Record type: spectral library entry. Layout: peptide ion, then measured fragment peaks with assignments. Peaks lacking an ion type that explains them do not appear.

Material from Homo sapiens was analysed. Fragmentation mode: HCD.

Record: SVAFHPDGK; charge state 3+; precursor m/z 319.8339
110.073	31	Imm-H
120.082	29	Imm-F
129.104	15	y1-H2O
130.088	4	y1-NH3
147.115	5	y1
159.114	100	a2
169.099	1	b2-H2O
186.125	4	y2-H2O
187.110	13	b2
191.120	22	internal AF-CO
204.136	35	y2
208.612	1	y4++
213.089	1	internal PD
219.115	1	internal AF
235.120	7	internal HP
258.148	1	b3
270.111	4	internal PDG
277.142	16	y5++
285.137	8	internal FH
301.155	2	y3-H2O
350.149	5	internal HPD
350.678	5	y6++
356.175	23	internal AFH
386.196	11	y7++
398.206	8	y4-H2O
407.170	4	internal HPDG
416.217	42	y4
497.216	2	internal FHPD
535.266	13	y5-H2O
553.278	12	y5
700.341	2	y6
771.389	1	y7
Match probability: 99%

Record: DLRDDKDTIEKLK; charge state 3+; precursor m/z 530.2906
129.103	86	y1-H2O
130.087	21	y1-NH3
147.113	28	y1
187.144	11	internal TI-CO
201.124	27	a2
215.140	6	internal TI
229.119	5	b2
240.135	20	internal EK-H2O
242.187	7	y2-H2O
258.145	8	internal EK
260.197	18	y2
363.183	13	b6-H2O++
366.237	12	y6++
371.229	13	internal IEK
372.189	21	b6++
385.220	15	b3
388.292	15	y3
420.697	23	b7-H2O++
423.751	13	y7++
429.702	58	b7++
471.221	14	b8-H2O++
480.223	20	b8++
484.314	6	internal IEKL
487.799	14	y8++
491.948	54	y12+++
499.325	15	y4-H2O
500.248	65	b4
515.259	11	internal RDDK
517.337	46	y4
524.287	100	parent-H2O+++
527.759	6	b9-H2O++
536.309	7	y9-H2O++
545.312	29	y9++
615.274	45	b5
630.420	34	y5
665.337	19	b11++
712.874	15	b12-H2O++
713.363	10	b12-NH3++
721.879	29	b12++
743.370	26	b6
828.485	5	y7-H2O
846.494	31	y7
858.395	19	b7
1201.571	5	b10
Match probability: 99%

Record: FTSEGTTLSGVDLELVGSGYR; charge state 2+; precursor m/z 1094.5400
175.118	4	y1
395.202	15	y3
447.183	8	b4-H2O
482.234	13	y4
539.255	100	y5
605.254	10	b6-H2O
623.268	9	b6
638.323	33	y6
706.303	18	b7-H2O
724.309	9	b7
751.404	33	y7
819.387	38	b8-H2O
837.398	18	b8
880.451	23	y8
906.410	18	b9-H2O
924.425	11	b9
926.958	4	y18++
927.465	8	y18++ isotope
961.973	9	y19-NH3++
970.476	18	y19++
993.530	18	y9
1062.512	13	b11-H2O
1063.522	15	b11-H2O isotope
1080.522	12	b11
1085.531	35	parent-H2O++
1108.561	60	y10
1207.635	17	y11
1264.652	66	y12
1351.684	100	y13
1437.684	4	b14
1464.761	31	y14
1550.753	4	b15
1565.807	28	y15
1631.813	5	b16-H2O
1649.808	11	b16
1723.883	8	y17
1724.885	13	y17 isotope
Match probability: 99%

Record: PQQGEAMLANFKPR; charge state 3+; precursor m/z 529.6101
120.081	16	Imm-F
175.119	14	y1
186.087	7	internal QG
187.072	7	internal GE
198.124	15	a2
226.119	50	b2
240.098	7	internal GEA-H2O
258.108	9	internal GEA
272.172	47	y2
322.680	7	y5-NH3++
331.193	13	y5++
354.177	19	b3
366.711	19	y6++
400.267	26	y3
423.253	14	y7++
488.774	9	y8++
523.933	9	parent-NH3+++
524.287	14	y9++
540.241	14	b5
547.336	36	y4
594.253	12	b6-NH3
611.279	43	b6
617.324	17	y11++
644.352	19	y5-NH3
661.379	78	y5
672.350	21	y12-H2O++
672.846	25	y12-NH3++
681.356	17	y12++
715.391	26	y6-NH3
725.294	11	b7-NH3
732.416	100	y6
736.378	10	y13-H2O++
736.876	17	y13-NH3++
742.318	41	b7
828.476	9	y7-NH3
845.499	48	y7
855.400	8	b8
976.538	15	y8
1047.578	11	y9
1233.645	7	y11
Match probability: 99%

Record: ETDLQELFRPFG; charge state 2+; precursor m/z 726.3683
120.082	19	Imm-F
201.125	17	internal DL-CO
203.104	10	a2
213.090	14	b2-H2O
217.083	4	internal TD
217.135	10	internal PF-CO
223.110	7	y2
229.120	6	internal DL
231.100	9	b2
242.153	10	internal LQ
245.131	10	internal PF
258.111	14	internal QE
304.179	7	internal FR
320.163	42	y3
328.117	33	b3-H2O
346.128	33	b3
371.195	8	internal LQE
417.266	7	internal LFR
431.217	9	a4
441.202	18	b4-H2O
459.217	7	b4
476.267	54	y4
488.262	13	y8-H2O++
546.307	8	internal ELFR
569.261	9	b5-H2O
570.251	3	b5-NH3
587.273	4	b5
623.336	67	y5
698.306	14	b6-H2O
736.422	67	y6
847.451	10	y7-H2O
865.466	100	y7
975.510	9	y8-H2O
976.502	31	y8-NH3
993.524	82	y8
1114.567	7	b9-H2O
1132.570	27	b9
1221.640	28	y10
Match probability: 99%